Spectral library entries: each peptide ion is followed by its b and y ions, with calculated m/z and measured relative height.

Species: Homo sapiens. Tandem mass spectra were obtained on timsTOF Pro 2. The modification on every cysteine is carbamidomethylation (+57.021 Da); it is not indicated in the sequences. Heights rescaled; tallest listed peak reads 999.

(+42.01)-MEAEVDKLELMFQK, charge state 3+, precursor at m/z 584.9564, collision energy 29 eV
275.171 611 y2
303.101 313 b2
374.138 685 b3
398.207 606 y6^2
422.240 473 y3
503.181 255 b4
518.797 643 y8^2
553.280 462 y4
576.310 425 y9^2
602.249 356 b5
625.844 946 y10^2
666.364 574 y5
690.366 441 y11^2
717.276 531 b6
725.884 999 y12^2
790.405 457 y13^2
795.407 106 y6
908.491 505 y7
1036.586 292 y8
1087.498 271 b9
1151.613 356 y9

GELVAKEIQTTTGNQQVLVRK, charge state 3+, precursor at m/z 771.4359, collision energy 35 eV
300.155 682 b3
303.214 634 y2
371.750 838 y6^2
399.224 754 b4
402.282 383 y3
470.261 808 b5
484.774 742 b9^2
515.366 712 y4
521.312 622 y9^2
571.836 682 y10^2
598.356 150 b6
614.435 539 y5
727.398 329 b7
736.913 532 y13^2
742.493 371 y6
785.907 796 b15^2
840.483 508 b8
849.936 568 b16^2
857.976 526 y15^2
870.552 377 y7
899.471 616 b17^2
922.023 664 y16^2
957.542 490 y17^2
968.541 317 b9
984.595 586 y8
1007.076 658 y18^2
1041.616 215 y9
1063.618 557 y19^2
1069.589 515 b10
1083.598 999 b20^2
1142.664 84 y10
1328.706 221 b13
1344.759 269 y12

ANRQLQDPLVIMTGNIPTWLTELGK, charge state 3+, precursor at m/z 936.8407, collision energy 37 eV
317.218 147 y3
413.712 360 b7^2
462.238 175 b8^2
518.780 177 b9^2
522.790 550 y9^2
547.309 130 y5
568.315 626 b10^2
579.332 278 y10^2
583.331 183 b5
624.857 654 b11^2
660.393 186 y6
664.864 300 y12^2
690.377 291 b12^2
711.390 358 b6
715.388 274 y13^2
740.901 557 b13^2
780.908 235 y14^2
826.417 231 b7
826.433 563 b15^2
837.450 203 y15^2
846.472 166 y7
882.975 999 b16^2
886.984 192 y16^2
931.501 382 b17^2
947.520 147 y8
992.053 19 y18^2
1036.553 209 b9
1044.572 449 y9
1075.065 313 b19^2
1131.607 181 b20^2
1135.622 104 b10
1157.656 56 y10
1182.131 22 b21^2
1248.706 22 b11
1271.699 190 y11
1303.194 114 b23^2
1328.721 218 y12
1331.705 149 b24^2
1379.746 132 b12
1429.769 291 y13
1480.794 149 b13
1560.809 19 y14
1673.893 158 y15